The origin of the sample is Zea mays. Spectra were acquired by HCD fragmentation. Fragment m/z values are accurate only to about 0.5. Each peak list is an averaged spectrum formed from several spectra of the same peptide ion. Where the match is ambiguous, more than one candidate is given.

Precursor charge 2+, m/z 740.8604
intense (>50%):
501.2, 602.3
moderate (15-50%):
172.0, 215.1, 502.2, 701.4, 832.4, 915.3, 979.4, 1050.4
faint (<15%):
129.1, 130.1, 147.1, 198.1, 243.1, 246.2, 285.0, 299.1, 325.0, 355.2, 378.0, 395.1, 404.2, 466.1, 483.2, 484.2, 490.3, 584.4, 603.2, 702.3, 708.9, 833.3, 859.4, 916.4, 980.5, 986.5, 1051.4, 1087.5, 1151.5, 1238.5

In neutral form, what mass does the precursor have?
Mass (neutral) 1479.706 Da, computed as (m/z − 1.00728) × 2.

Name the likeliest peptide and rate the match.
GGGASTAM(+15.99)MVTPGTVK
Confidence: fairly confident, 95%
Also possible: GGGASTAMM(+15.99)VTPGTVK [doubtful, 5%]
The fragments leave the site open.

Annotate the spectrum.
129.1 → y(1)-H2O
147.1 → y(1)
172.0 → b(3)
215.1 → a(4)
243.1 → b(4)
246.2 → y(2)
404.2 → y(4)
483.2 → y(5)-H2O
490.3 → y(9)^2
501.2 → y(5)
602.3 → y(6)
603.2 → y(6) iso1
701.4 → y(7)
702.3 → y(7) iso1
832.4 → y(8)
833.3 → y(8) iso1
979.4 → y(9)
980.5 → y(9) iso1
1050.4 → y(10)
1051.4 → y(10) iso1
1151.5 → y(11)
1238.5 → y(12)

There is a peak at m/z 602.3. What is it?
What appears at m/z 602.3 is y(6), namely the last 6 residues (TPGTVK), charge 1+.

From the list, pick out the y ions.
y1, y2, y4, y5, y6, y7, y8, y9, y10, y11 and y12.